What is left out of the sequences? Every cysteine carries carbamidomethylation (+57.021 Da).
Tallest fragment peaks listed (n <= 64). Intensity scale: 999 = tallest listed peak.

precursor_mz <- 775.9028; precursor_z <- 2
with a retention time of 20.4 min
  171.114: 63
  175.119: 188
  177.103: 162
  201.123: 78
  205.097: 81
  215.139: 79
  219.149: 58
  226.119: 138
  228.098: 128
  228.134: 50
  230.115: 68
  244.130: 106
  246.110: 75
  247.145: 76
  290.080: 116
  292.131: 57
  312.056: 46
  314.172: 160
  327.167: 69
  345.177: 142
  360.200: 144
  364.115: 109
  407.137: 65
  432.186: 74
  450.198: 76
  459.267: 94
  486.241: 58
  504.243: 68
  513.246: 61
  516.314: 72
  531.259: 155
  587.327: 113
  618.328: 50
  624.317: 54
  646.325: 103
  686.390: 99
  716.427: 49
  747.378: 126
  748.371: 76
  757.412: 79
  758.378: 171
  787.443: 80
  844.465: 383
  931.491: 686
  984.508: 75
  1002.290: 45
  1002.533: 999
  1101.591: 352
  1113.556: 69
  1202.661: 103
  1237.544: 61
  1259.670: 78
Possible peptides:
#1 GFSGTVASGTVQVGQR - secure, 99%
Mods: none | Elemental formula: C65H107N21O23 | Calculated mass: 1549.7849 Da | Share of listed intensity explained: 66% | Cleavages seen: 13 of 15 | Observed mass: 1549.791 Da | Residues the ladder does not order: G1-F2, G14-Q15
Annotated peaks: int(VA) at 171.114, y1 at 175.119, a2 at 177.103, int(TV) at 201.123, b2 at 205.097, int(SGT-H2O) at 228.098, int(VQ) at 228.134, int(SGT) at 246.110, b3 at 292.131, int(SGTV) at 345.177, y3 at 360.200, b5-H2O at 432.186, b5 at 450.198, y4 at 459.267, b6-H2O at 531.259, y5 at 587.327, y6 at 686.390, y7 at 787.443, y8 at 844.465, y9 at 931.491, y10 at 1002.533, y11 at 1101.591, y12 at 1202.661, y13 at 1259.670

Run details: The protease here was trypsin. Instrument = Orbitrap Exploris 240; fragmentation = HCD.